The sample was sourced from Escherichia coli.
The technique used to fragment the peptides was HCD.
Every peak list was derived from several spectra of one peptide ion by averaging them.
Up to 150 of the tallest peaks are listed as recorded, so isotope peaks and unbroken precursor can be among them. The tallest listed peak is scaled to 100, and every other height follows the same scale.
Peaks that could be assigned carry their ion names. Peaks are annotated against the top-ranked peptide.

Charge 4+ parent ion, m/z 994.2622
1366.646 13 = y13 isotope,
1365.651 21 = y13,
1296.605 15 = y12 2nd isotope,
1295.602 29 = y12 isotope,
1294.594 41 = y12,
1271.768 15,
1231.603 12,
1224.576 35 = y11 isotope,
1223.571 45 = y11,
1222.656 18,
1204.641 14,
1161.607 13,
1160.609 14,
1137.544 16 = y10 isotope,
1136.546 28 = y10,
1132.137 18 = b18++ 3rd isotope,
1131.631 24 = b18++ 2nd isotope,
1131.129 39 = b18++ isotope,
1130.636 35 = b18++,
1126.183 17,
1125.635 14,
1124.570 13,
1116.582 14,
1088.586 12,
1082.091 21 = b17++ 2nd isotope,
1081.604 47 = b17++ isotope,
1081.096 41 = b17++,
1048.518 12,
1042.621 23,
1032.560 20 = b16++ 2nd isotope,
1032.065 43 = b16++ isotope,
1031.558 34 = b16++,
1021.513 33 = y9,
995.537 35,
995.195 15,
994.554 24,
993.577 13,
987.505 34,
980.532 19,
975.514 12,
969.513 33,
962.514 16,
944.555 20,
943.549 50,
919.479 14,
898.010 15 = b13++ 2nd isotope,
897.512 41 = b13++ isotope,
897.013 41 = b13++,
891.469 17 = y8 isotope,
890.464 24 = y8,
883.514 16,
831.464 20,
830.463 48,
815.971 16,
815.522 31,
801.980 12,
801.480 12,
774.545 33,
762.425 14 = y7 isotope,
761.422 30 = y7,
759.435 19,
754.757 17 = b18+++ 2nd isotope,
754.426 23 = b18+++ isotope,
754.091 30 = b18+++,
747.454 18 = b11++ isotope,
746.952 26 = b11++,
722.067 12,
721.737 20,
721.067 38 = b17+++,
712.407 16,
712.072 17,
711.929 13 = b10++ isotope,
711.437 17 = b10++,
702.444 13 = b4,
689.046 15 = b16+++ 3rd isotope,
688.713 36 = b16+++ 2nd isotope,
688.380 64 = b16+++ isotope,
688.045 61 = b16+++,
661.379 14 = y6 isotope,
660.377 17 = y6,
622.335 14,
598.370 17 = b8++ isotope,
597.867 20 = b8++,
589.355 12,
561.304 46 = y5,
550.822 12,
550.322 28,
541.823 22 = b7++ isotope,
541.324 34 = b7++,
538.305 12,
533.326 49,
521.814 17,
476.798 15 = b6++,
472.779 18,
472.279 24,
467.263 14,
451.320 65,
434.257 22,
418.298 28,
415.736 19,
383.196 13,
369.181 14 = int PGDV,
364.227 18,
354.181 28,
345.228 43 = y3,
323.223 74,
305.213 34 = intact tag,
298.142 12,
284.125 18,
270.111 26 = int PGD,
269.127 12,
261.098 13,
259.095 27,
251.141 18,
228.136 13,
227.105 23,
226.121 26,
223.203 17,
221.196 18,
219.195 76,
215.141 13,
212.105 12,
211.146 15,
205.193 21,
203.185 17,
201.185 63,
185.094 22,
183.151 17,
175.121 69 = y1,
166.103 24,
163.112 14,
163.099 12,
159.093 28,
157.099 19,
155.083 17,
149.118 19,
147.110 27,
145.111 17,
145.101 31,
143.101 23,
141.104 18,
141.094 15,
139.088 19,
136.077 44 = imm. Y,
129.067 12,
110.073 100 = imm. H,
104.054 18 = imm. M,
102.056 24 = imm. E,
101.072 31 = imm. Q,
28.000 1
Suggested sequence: (itraq8)-GINLLHELVQAHYPGDVVFTTAASDMETVSEAVR (high)
Formula: C168[13C]7H277N46[15N]O56S | Backbone bonds with an ion: 21 of 33 | Source protein: Transcriptional regulatory protein DpiA (dpiA, P0AEF4) | Protein's organism: Escherichia coli | Order not fixed by the main ion series: G1-L4, L5-H6, V9-Q10, H12-Y13, P14-D16, F19-T21, S30-E31, A32-V33